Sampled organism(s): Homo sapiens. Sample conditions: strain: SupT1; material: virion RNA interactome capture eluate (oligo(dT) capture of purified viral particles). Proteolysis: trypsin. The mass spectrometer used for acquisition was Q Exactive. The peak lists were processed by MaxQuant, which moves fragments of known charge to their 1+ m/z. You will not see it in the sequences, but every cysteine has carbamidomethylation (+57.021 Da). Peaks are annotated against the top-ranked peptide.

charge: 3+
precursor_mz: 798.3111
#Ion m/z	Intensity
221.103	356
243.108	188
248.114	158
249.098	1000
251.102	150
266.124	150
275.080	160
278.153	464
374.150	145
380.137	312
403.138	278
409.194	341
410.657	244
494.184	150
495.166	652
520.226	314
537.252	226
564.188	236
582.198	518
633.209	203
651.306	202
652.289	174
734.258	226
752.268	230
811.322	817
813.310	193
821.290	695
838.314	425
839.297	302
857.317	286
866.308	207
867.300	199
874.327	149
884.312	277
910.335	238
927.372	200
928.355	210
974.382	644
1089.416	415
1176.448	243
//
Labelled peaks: 278.15 y2, 409.19 y3, 537.25 y4, 651.31 y5, 811.32 y6, 974.38 y7, 266.12 b2, 874.33 b8, 520.23 y4-17, 248.11 b2-18, 249.10 b2-17, 380.14 b3-17, 494.18 b4-18, 495.17 b4-17, 582.20 b5-17, 857.32 b8-17, 927.37 b9-18, 928.36 b9-17, 243.11 internal NQ, 275.08 internal CN, 374.15 internal NQM, 403.14 internal CNQ
Possible peptides:
1) QHMDSSTSAASSS(+27.99)NYCNQMMK	very weak
2) QHMDSSTSAAS(+27.99)SSNYCNQMMK	very weak
3) QHMDSSTSAASS(+27.99)SNYCNQMMK	very weak